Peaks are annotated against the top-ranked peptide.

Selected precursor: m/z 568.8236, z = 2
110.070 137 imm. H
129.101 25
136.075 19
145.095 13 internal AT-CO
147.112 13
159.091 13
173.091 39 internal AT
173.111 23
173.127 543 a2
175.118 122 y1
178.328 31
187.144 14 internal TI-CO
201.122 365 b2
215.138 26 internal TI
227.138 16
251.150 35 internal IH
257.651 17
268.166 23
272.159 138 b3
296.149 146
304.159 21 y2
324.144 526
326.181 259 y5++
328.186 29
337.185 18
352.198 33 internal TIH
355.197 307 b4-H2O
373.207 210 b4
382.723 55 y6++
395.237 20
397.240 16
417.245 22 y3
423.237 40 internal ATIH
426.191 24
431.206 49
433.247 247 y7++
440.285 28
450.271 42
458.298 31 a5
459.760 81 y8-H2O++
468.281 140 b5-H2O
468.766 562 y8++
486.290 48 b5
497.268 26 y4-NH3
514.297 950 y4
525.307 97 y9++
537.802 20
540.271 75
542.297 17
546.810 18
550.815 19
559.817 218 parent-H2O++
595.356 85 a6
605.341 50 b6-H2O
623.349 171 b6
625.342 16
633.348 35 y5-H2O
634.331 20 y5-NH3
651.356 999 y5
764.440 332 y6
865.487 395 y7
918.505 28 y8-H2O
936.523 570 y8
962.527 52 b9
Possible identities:
1. SLATIHPIER | 99%
Modifications: none
Formula: C50H85N15O15
Precursor error: -2.0 ppm
Share of listed intensity explained: 86%
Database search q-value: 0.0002
Specificity: one end was not made by the enzyme
Order not shown by the fragments: none

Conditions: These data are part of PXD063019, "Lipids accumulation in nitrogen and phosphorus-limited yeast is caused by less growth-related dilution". Organisms in this study: Yarrowia lipolytica and Rhodotorula toruloides. Conditions of this sample: strain: IFO0880; material: cells; method: label-free data-dependent acquisition, Orbitrap Fusion Lumos. The proteins underwent trypsin digestion. Which fragmentation method? HCD.